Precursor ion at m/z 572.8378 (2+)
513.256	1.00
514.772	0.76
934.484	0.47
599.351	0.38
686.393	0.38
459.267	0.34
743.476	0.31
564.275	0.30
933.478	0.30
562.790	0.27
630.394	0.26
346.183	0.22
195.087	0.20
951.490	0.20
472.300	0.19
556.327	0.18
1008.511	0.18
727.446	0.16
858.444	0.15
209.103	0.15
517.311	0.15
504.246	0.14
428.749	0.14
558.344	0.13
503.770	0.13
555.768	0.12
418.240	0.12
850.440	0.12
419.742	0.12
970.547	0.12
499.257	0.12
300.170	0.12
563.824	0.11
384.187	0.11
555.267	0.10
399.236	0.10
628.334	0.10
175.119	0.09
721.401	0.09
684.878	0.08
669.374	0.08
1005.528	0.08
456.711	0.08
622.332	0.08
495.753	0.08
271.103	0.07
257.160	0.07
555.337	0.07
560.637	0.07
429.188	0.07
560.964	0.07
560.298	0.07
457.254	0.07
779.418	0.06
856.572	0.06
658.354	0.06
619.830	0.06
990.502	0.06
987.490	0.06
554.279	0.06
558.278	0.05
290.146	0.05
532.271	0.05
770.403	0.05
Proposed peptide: SNSIILVKDR [0.99]
Molecular formula: C49H89N15O16
Calculated mass: 1143.6612 Da
Precursor mass error: -0.1 ppm
Bonds covered: 8 of 9
Precursor neutral mass: 1143.661 Da
Peak assignments:
y1 175.12
b3-H2O 271.10
y2 290.15
b4-H2O 384.19
y3 418.24
y8++ 472.30
y4 517.31
y5 630.39
y6 743.48
y7 856.57
b9 970.55

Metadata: Sample details: organism: acid mine drainage microbial community; material: biofilm; time: time point 0; setting: laboratory bioreactor, 40 °C, aerobic. The digestion used trypsin. For these measurements the instrument was LTQ Orbitrap Velos and fragmentation was done by CID.